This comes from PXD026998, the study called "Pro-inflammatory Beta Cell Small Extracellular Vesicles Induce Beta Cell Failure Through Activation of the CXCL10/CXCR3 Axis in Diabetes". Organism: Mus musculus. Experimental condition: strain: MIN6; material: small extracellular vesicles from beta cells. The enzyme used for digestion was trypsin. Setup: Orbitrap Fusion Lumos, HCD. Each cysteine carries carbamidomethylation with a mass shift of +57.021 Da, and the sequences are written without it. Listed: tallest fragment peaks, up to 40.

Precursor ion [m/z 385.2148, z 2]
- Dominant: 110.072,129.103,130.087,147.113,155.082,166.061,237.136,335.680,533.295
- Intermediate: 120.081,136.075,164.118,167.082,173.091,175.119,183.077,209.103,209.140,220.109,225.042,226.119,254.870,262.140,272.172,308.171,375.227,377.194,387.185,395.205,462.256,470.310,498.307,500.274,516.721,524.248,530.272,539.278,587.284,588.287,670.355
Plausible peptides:
#1 VHASLDK (0.99)
Modified residues: none; Chemical formula: C33H56N10O11; Calculated monoisotopic mass: 768.4130 Da; Explained intensity: 61%; Bonds covered: 6 of 6; Measured neutral mass: 768.415 Da; Specificity: one end was not made by the enzyme
Labelled peaks:
immonium H 110.07
y1-H2O 129.10
y1-NH3 130.09
y1 147.11
HA internal 209.10
a2 209.14
b2 237.14
y2 262.14
b3 308.17
y6++ 335.68
y3 375.23
b4-H2O 377.19
b4 395.21
y4 462.26
y5 533.30
y6 670.36